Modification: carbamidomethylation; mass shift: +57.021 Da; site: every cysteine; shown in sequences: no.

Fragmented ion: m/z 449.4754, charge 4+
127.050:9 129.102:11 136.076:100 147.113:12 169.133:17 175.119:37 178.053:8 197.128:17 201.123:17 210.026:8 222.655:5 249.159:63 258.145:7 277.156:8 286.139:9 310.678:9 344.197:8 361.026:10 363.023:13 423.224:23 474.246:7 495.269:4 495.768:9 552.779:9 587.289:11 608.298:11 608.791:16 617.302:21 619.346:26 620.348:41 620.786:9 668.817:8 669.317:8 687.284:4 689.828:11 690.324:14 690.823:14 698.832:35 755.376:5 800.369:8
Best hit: IGDLYEDEMRELRR
Assignment confidence: firm, 99%
Modifications: none
Calculated monoisotopic mass: 1793.8730 Da
Precursor error: -0.3 ppm
Matched intensity: 56%
Bonds covered: 7 of 13
Organism: Salmo salar
Order not shown by the fragments: I1-D3, E8-E11, L12-R13
Labelled peaks:
136.076: imm Y
175.119: y(1)
222.655: y(3)^2+
249.159: int(LY-CO)
258.145: a(3)
277.156: int(LY)
286.139: b(3)
495.269: y(7)^2+
552.779: y(8)^2+
608.298: y(9)-H2O^2+
608.791: y(9)-NH3^2+
617.302: y(9)^2+
689.828: y(10)-H2O^2+
690.324: y(10)-NH3^2+
690.823: y(10)-NH3^2+ M+1
698.832: y(10)^2+
755.376: y(11)^2+

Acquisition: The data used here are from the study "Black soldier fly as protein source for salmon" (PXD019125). Taxon: Salmo salar. Conditions of this sample: material: skin mucus; time: 7 weeks of feeding. For digestion, trypsin was used. Spectra were recorded on Q Exactive using HCD fragmentation.